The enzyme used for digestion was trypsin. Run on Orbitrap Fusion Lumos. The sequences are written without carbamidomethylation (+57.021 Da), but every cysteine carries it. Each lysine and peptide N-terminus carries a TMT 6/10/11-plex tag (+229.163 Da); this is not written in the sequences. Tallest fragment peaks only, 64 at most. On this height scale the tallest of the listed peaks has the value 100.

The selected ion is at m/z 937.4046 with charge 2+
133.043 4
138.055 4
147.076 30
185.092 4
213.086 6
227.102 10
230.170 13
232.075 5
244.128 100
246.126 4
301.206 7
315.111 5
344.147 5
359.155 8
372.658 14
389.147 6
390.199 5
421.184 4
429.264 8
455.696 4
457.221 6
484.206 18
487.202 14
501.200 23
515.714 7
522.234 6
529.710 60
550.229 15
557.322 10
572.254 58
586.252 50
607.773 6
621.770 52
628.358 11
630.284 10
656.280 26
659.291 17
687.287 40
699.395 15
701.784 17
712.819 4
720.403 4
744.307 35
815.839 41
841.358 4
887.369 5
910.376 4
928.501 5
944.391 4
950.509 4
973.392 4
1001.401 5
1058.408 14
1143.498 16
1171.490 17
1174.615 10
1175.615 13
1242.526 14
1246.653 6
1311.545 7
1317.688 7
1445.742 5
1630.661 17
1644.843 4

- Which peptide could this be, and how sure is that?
  CCHGPCGLACLDPQ [99%]

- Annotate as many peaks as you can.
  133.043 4 immonium C(cam)
138.055 4 unknown
147.076 30 y1
185.092 4 DP-CO internal
213.086 6 DP internal
227.102 10 y2-NH3
230.170 13 cleaved tag
232.075 5 AC internal
244.128 100 y2
246.126 4 unknown
301.206 7 unknown
315.111 5 GPC internal
344.147 5 unknown
359.155 8 y3
372.658 14 unknown
389.147 6 CLD internal
390.199 5 b1
421.184 4 unknown
429.264 8 unknown
455.696 4 unknown
457.221 6 unknown
484.206 18 unknown
487.202 14 unknown
501.200 23 unknown
515.714 7 unknown
522.234 6 a2
529.710 60 b7^2
550.229 15 b2
557.322 10 unknown
572.254 58 unknown
586.252 50 b8^2
607.773 6 unknown
621.770 52 b9^2
628.358 11 unknown
630.284 10 unknown
656.280 26 unknown
659.291 17 a3
687.287 40 b3
699.395 15 unknown
701.784 17 b10^2
712.819 4 unknown
720.403 4 unknown
744.307 35 b4
815.839 41 b12^2
841.358 4 b5
887.369 5 unknown
910.376 4 unknown
928.501 5 unknown
944.391 4 unknown
950.509 4 unknown
973.392 4 unknown
1001.401 5 unknown
1058.408 14 b7
1143.498 16 a8
1171.490 17 b8
1174.615 10 unknown
1175.615 13 unknown
1242.526 14 b9
1246.653 6 unknown
1311.545 7 unknown
1317.688 7 unknown
1445.742 5 unknown
1630.661 17 b12
1644.843 4 unknown

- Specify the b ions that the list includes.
  b1, b2, b3, b4, b5, b7, b8, b9, b10 and b12.

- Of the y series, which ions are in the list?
  y1, y2 and y3.

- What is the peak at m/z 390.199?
  The peak at m/z 390.199 comes from b1, that is, the first residue (C), charge 1+.